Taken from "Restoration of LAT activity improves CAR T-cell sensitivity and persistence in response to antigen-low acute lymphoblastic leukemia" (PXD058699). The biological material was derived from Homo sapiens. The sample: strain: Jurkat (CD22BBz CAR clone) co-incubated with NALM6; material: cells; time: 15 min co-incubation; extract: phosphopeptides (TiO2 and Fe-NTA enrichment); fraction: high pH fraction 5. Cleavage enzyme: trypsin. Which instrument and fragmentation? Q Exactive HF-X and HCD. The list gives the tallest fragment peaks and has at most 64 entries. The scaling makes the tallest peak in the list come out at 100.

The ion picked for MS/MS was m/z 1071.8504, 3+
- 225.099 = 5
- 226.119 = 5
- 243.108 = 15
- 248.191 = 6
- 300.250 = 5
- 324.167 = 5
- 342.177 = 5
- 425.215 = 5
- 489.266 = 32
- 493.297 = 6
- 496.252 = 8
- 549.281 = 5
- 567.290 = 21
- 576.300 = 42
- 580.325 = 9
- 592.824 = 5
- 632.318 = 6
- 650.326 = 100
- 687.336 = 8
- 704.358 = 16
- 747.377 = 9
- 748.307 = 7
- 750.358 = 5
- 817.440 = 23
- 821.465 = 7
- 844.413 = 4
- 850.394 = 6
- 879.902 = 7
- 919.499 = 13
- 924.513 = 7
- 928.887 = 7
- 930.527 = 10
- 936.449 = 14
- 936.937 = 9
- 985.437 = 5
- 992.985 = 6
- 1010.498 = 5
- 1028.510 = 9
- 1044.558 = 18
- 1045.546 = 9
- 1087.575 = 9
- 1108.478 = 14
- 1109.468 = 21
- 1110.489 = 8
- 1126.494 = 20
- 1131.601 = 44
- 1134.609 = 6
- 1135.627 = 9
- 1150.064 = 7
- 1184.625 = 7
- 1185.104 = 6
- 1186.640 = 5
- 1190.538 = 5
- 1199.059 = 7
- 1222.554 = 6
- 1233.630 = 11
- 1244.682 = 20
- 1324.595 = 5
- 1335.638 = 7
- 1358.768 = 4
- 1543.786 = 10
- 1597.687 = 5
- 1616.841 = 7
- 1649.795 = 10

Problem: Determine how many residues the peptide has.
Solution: Residues: 32.

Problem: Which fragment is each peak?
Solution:
489.27 y_5
576.30 y_6 +S
704.36 y_7 +Q
817.44 y_8 +L
930.53 y_9 +L
1044.56 y_10 +N
1131.60 y_11 +S
1244.68 y_12 +L
1616.84 y_16
1185.10 y_24 2+
1233.63 y_25 2+ +P
225.10 b_2 +HS
324.17 b_3 +V
425.22 b_4 +T
496.25 b_5 +A
567.29 b_6 +A
748.31 b_7 +T[+79.9663]
1126.49 b_11
1324.60 b_13 +PT
1597.69 b_16 +SGE
928.89 b_19 2+ +SGD
985.44 b_20 2+ +L
1199.06 b_24 2+
687.34 y_7-NH3
549.28 b_6-H2O
650.33 b_7-H3PO4
747.38 b_8-H3PO4
1028.51 b_11-H3PO4
1108.48 b_11-H2O
750.36 b_16-H3PO4 2+
879.90 b_19-H3PO4 2+
936.45 b_20-H3PO4 2+
992.99 b_21-H3PO4 2+
1150.06 b_24-H3PO4 2+
1190.54 b_24-NH3 2+

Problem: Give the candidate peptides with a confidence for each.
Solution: HSVTAAT[+79.9663]PPPSPTSGESGDLLSNLLQSPSSAK, high, 99%

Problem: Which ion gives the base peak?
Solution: At m/z 650.326: b_7-H3PO4, corresponding to the first 7 residues (HSVTAAT), charge 1+ after loss of phosphoric acid.

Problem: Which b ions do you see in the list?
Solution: b2, b3, b4, b5, b6, b7, b11, b13, b16, b19, b20 and b24.